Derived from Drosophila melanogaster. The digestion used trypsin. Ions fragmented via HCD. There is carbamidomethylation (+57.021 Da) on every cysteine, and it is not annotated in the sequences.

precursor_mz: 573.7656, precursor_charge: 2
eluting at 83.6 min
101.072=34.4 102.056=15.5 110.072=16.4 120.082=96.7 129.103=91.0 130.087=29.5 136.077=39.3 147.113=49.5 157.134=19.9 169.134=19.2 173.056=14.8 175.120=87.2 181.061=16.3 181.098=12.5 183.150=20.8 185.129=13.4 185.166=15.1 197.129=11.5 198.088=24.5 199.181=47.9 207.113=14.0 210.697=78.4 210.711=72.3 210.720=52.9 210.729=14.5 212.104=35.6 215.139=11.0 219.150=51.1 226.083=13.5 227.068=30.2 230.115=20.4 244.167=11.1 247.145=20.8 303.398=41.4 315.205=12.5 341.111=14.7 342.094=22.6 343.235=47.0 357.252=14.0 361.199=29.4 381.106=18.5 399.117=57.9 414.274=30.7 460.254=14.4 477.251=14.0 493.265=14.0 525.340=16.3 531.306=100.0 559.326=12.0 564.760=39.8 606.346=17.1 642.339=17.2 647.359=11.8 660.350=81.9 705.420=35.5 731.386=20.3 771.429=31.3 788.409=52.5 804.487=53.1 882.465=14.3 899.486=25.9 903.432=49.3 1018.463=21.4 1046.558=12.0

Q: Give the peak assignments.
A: a1 (101.072) | imm(E) (102.056) | y1 (175.120) | b2-H2O (226.083) | b2-NH3 (227.068) | b3-H2O (341.111) | b3-NH3 (342.094) | y2 (361.199) | b4-NH3 (399.117) | y4 (531.306) | precursor-H2O²⁺ (564.760) | y5-H2O (642.339) | y5 (660.350) | y6 (731.386) | y7 (788.409) | y8 (903.432) | y9 (1018.463)

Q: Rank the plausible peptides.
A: {"QDDGAEGLWR": "very strong"}